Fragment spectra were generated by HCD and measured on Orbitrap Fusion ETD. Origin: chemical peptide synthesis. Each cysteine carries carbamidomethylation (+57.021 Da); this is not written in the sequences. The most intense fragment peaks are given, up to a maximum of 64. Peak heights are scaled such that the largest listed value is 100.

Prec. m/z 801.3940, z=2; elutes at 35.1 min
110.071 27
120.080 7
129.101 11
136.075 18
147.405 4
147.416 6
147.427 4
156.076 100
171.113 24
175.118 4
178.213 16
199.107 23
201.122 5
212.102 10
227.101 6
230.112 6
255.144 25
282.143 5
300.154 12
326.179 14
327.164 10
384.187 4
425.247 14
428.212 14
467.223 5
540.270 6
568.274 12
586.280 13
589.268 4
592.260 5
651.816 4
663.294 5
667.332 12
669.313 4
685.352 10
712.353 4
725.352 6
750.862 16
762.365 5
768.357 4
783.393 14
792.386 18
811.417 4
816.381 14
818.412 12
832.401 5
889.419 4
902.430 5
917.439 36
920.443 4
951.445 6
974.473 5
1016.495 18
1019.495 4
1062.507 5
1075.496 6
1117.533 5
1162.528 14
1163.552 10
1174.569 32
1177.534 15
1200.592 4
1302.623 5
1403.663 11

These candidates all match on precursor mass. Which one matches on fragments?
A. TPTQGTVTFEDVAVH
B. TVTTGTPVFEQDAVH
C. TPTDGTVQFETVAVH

Choose A, TPTQGTVTFEDVAVH. Matching b and y ions: 22 for A, 5 for B and 11 for C.

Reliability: confident
Identified fragments: 110.071 -> H immonium, 120.080 -> F immonium, 156.076 -> y1, 171.113 -> a2, 199.107 -> b2, 201.122 -> internal TV, 212.102 -> internal TQ-H2O, 230.112 -> internal TQ, 255.144 -> y2, 282.143 -> b3-H2O, 300.154 -> b3, 326.179 -> y3, 327.164 -> internal PTQ, 384.187 -> internal PTQG, 425.247 -> y4, 428.212 -> b4, 467.223 -> b5-H2O, 540.270 -> y5, 568.274 -> b6-H2O, 586.280 -> b6, 651.816 -> y12^2, 667.332 -> b7-H2O, 669.313 -> y6, 685.352 -> b7, 750.862 -> y14^2, 792.386 -> precursor-H2O^2, 816.381 -> y7, 917.439 -> y8, 1016.495 -> y9, 1062.507 -> b10, 1117.533 -> y10, 1174.569 -> y11, 1177.534 -> b11, 1302.623 -> y12, 1403.663 -> y13